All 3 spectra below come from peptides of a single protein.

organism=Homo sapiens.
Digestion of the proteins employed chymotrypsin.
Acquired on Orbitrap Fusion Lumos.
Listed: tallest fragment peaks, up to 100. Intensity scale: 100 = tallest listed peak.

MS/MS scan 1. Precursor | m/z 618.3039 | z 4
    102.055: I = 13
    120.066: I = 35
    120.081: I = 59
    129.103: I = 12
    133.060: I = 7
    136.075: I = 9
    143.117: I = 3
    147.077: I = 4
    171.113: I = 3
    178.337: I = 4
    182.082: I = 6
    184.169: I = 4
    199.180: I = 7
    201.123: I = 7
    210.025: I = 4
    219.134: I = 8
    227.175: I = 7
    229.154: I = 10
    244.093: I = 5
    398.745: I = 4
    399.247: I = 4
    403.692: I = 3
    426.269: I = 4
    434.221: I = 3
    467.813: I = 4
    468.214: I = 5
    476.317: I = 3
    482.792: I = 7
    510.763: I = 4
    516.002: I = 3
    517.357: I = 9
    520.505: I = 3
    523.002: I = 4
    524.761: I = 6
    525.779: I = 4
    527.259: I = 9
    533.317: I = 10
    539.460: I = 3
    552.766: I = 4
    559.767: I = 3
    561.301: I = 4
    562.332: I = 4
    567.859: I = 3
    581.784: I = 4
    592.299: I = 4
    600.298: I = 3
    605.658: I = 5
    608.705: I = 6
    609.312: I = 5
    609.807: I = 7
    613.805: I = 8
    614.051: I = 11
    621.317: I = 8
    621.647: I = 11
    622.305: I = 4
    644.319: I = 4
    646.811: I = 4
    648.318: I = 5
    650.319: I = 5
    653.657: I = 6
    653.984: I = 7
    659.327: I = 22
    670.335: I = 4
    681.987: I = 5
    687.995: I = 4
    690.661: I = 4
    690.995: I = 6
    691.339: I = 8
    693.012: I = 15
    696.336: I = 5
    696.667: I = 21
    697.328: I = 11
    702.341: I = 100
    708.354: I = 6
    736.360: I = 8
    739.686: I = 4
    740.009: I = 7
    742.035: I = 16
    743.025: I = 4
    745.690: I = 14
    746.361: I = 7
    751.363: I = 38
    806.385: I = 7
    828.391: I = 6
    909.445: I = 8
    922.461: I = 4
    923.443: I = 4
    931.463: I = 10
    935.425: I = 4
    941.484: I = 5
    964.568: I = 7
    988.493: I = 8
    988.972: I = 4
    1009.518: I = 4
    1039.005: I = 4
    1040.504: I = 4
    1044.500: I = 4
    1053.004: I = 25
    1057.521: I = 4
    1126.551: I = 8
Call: RNKYEDEINKRTNAENEFVT
Assignment confidence: 99%
Peaks accounted for: 102.055 y1-H2O | 120.066 y1 | 120.081 imm(F) | 136.075 imm(Y) | 201.123 y2-H2O | 219.134 y2 | 244.093 int. EN | 399.247 b3 | 403.692 b6²⁺ | 468.214 b7²⁺ | 524.761 b8²⁺ | 581.784 b9²⁺ | 613.805 parent-H2O⁴⁺ | 614.051 parent-NH3⁴⁺ | 621.317 b15³⁺ | 621.647 b15³⁺ isotope | 659.327 b16³⁺ | 691.339 b5 | 702.341 b17³⁺ | 751.363 b18³⁺ | 806.385 b6 | 922.461 b15-H2O²⁺ | 931.463 b15²⁺ | 935.425 b7 | 988.493 b16²⁺ | 1044.500 b17-NH3²⁺ | 1053.004 b17²⁺ | 1126.551 b18²⁺

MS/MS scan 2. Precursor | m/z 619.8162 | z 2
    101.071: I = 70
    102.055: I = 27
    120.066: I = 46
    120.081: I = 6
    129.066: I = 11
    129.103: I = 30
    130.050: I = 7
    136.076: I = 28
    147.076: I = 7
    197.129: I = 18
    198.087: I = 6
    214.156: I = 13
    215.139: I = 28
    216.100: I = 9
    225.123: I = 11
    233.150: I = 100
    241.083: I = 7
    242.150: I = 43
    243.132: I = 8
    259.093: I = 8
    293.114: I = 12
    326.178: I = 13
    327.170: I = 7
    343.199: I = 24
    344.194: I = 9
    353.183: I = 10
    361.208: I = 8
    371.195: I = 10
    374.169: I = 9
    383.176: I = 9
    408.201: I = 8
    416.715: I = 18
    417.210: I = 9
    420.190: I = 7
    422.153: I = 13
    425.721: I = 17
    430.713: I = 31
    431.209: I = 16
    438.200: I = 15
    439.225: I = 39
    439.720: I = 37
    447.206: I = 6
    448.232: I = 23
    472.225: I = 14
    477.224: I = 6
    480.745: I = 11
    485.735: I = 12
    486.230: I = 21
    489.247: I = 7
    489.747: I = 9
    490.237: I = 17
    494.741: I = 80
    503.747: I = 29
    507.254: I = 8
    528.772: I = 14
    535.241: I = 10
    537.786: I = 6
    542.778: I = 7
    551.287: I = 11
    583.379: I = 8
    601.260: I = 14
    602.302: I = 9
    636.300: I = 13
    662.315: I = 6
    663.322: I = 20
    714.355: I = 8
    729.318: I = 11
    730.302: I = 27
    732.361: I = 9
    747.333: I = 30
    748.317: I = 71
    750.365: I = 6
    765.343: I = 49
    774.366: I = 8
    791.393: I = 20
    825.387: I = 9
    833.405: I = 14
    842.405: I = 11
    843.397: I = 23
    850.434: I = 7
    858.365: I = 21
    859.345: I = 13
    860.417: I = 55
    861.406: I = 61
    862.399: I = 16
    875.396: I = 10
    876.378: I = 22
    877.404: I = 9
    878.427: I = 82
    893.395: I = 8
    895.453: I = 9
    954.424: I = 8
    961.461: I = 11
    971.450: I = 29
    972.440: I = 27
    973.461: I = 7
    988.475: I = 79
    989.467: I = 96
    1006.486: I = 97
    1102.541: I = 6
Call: QSKYEELQIT
Assignment confidence: 99%
Peaks accounted for: 101.071 a1 | 102.055 y1-H2O | 120.066 y1 | 136.076 imm(Y) | 198.087 b2-H2O | 214.156 int. LQ-CO | 215.139 y2-H2O | 216.100 b2 | 225.123 int. EL-H2O | 233.150 y2 | 241.083 int. EE-H2O | 242.150 int. LQ | 243.132 int. EL | 259.093 int. EE | 293.114 int. YE | 327.170 b3-NH3 | 343.199 y3-H2O | 344.194 b3 | 353.183 int. ELQ-H2O | 361.208 y3 | 371.195 int. ELQ | 374.169 b6-H2O²⁺ | 383.176 b6²⁺ | 430.713 b7-H2O²⁺ | 431.209 b7-NH3²⁺ | 439.720 b7²⁺ | 489.247 b4-H2O | 494.741 b8-H2O²⁺ | 503.747 b8²⁺ | 507.254 b4 | 535.241 int. YEEL | 551.287 b9-H2O²⁺ | 636.300 b5 | 747.333 b6-H2O | 748.317 b6-NH3 | 765.343 b6 | 850.434 a7 | 860.417 b7-H2O | 861.406 b7-NH3 | 878.427 b7 | 988.475 b8-H2O | 989.467 b8-NH3 | 1006.486 b8 | 1102.541 b9-NH3

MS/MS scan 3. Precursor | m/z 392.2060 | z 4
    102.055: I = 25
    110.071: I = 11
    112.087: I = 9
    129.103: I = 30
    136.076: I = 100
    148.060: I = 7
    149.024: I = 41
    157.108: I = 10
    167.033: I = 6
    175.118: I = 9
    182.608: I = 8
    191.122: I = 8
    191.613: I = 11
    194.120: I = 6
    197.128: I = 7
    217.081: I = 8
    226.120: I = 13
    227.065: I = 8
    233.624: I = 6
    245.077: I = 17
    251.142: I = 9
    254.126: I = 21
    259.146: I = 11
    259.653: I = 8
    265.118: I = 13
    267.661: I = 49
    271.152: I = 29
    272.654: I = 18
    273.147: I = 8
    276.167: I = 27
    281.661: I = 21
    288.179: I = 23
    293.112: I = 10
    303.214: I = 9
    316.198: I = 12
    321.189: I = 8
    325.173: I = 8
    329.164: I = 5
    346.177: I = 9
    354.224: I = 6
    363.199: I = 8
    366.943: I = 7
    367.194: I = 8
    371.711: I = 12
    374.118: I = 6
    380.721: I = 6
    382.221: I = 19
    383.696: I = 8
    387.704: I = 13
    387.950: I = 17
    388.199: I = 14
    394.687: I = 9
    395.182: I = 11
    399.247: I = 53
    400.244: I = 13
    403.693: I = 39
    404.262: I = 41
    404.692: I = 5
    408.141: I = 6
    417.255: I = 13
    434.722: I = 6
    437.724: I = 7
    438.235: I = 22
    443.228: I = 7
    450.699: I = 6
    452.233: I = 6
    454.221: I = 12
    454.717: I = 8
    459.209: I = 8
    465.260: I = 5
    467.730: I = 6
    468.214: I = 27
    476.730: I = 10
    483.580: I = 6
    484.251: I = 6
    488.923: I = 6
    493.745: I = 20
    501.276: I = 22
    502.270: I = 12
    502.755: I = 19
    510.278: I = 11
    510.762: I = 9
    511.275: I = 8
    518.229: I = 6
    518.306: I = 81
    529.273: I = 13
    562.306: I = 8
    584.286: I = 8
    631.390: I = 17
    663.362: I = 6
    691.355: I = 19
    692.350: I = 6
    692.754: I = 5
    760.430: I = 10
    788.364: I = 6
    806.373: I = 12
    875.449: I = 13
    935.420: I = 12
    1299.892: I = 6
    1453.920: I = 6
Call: RNKYEDEINKRT
Assignment confidence: 99%
Peaks accounted for: 102.055 y1-H2O | 112.087 imm(R-NH3) | 136.076 imm(Y) | 191.122 b3-H2O²⁺ | 191.613 b3-NH3²⁺ | 194.120 y3-NH3²⁺ | 217.081 int. ED-CO | 227.065 int. ED-H2O | 245.077 int. ED | 251.142 y4-NH3²⁺ | 254.126 b2-NH3 | 259.653 y4²⁺ | 265.118 int. YE-CO | 271.152 b2 | 272.654 b4-H2O²⁺ | 273.147 b4-NH3²⁺ | 276.167 y2 | 281.661 b4²⁺ | 293.112 int. YE | 316.198 y5²⁺ | 346.177 b5²⁺ | 371.711 y6-H2O²⁺ | 374.118 int. EDE | 380.721 y6²⁺ | 382.221 b3-NH3 | 387.704 parent-H2O⁴⁺ | 387.950 parent-NH3⁴⁺ | 388.199 parent-NH3⁴⁺ isotope | 394.687 b6-H2O²⁺ | 395.182 b6-NH3²⁺ | 399.247 b3 | 403.693 b6²⁺ | 404.262 y3 | 408.141 int. YED | 438.235 y7²⁺ | 459.209 b7-H2O²⁺ | 468.214 b7²⁺ | 493.745 y8-H2O²⁺ | 501.276 y4-NH3 | 502.755 y8²⁺ | 518.306 y4 | 562.306 b4 | 584.286 y9²⁺ | 631.390 y5 | 663.362 a5 | 691.355 b5 | 760.430 y6 | 788.364 b6-H2O | 806.373 b6 | 875.449 y7 | 935.420 b7

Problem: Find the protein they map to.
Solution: Keratin, type II cytoskeletal 1 (KRT1, P04264).

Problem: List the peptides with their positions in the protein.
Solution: RNKYEDEINKRT (267-278), RNKYEDEINKRTNAENEFVT (267-286), QSKYEELQIT (374-383).

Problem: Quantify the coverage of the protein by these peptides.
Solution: The peptides cover 30 of the 644 residues, i.e. 5%.